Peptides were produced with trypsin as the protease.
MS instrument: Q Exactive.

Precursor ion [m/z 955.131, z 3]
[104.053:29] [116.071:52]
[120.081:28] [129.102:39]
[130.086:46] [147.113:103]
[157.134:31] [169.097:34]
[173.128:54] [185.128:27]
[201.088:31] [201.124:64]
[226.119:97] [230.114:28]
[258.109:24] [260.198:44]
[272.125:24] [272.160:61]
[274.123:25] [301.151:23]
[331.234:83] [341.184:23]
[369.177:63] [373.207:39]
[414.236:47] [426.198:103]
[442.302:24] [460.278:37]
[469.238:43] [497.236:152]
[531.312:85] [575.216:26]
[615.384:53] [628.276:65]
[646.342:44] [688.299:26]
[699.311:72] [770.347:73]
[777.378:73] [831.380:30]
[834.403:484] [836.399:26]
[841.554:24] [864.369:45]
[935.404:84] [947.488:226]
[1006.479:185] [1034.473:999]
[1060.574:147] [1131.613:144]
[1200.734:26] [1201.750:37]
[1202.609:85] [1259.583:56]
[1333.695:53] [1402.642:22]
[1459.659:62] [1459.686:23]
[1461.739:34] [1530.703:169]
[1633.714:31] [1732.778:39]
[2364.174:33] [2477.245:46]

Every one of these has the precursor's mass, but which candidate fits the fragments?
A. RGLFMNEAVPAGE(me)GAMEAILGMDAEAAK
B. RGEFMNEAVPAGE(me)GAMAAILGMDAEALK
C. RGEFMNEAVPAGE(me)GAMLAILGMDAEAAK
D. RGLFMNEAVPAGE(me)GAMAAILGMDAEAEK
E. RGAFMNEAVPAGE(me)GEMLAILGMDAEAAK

B - RGEFMNEAVPAGE(me)GAMAAILGMDAEALK. Matched fragment ions of the b and y series: 1 for A, 22 for B, 11 for C, 1 for D and 4 for E.

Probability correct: 90%
Peaks accounted for: 104.05: imm M, 120.08: imm F, 129.10: y1-H2O, 130.09: y1-NH3, 147.11: y1, 157.13: int AI-CO, 169.10: int PA, 185.13: int AI, 201.09: int EA, 226.12: int PAG, 258.11: int GE(me)G, 260.20: y2, 272.13: int AGE(me), 274.12: int AMA, 331.23: y3, 369.18: int PAGE(me), 426.20: int PAGE(me)G, 460.28: y4, 497.24: int PAGE(me)GA, 531.31: y5, 646.34: y6, 777.38: y7, 831.38: b16++, 834.40: y8, 864.37: b7, 935.40: b8, 947.49: y9, 1006.48: b20-H2O++, 1034.47: b9, 1060.57: y10, 1131.61: y11, 1259.58: b12, 1333.70: y13, 1402.64: b13, 1459.66: b14, 1461.74: y15, 1530.70: b15, 1732.78: b17